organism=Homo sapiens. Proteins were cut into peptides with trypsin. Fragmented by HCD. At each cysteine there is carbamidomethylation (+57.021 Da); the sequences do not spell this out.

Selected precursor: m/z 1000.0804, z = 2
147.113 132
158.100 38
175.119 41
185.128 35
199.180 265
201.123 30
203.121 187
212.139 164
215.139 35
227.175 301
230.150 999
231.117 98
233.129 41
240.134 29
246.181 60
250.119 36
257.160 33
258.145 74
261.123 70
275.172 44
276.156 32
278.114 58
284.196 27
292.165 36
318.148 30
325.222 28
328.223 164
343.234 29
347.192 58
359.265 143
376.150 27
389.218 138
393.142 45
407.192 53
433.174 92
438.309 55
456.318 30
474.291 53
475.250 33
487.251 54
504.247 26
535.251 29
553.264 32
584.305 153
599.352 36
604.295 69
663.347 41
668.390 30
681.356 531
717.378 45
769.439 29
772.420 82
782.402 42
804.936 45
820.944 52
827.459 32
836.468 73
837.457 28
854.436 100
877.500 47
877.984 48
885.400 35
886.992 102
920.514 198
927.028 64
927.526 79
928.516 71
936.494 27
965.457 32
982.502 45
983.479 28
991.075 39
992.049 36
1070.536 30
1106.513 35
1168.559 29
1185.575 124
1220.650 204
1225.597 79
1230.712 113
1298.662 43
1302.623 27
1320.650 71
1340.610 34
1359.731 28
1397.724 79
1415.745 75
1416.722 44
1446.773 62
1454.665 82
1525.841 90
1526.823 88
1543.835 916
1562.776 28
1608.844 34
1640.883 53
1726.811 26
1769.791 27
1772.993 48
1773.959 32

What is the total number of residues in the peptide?
A total of 18 residues.

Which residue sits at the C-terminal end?
Lysine, K.

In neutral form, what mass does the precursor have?
1998.146 Da, where the mass equals 2 times (m/z − 1.00728).

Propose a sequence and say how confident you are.
LITKPSEGTTLRVEDLVK (99%)

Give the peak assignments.
147.11 [y1] | 246.18 [y2] | 359.27 [y3] | 474.29 [y4] | 1230.71 [y11] | 1359.73 [y12] | 1446.77 [y13] | 1543.84 [y14] | 772.42 [y14++] | 836.47 [y15++] | 1772.99 [y16] | 886.99 [y16++] | 227.18 [b2] | 328.22 [b3] | 456.32 [b4] | 769.44 [b7] | 927.53 [b9] | 1525.84 [b14] | 1640.88 [b15] | 820.94 [b15++] | 877.50 [b16++] | 927.03 [b17++] | 1526.82 [y14-NH3] | 827.46 [y15-H2O++] | 877.98 [y16-H2O++] | 438.31 [b4-H2O] | 199.18 [a2] | 991.08 [precursor-H2O++] | 325.22 [internal ITK-H2O] | 343.23 [internal ITK]

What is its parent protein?
Double-strand break repair protein MRE11 (MRE11, P49959), residues 417 to 434.

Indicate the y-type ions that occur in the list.
y1, y2, y3, y4, y11, y12, y13, y14, y15 and y16.

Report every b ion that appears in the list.
b2, b3, b4, b7, b9, b14, b15, b16 and b17.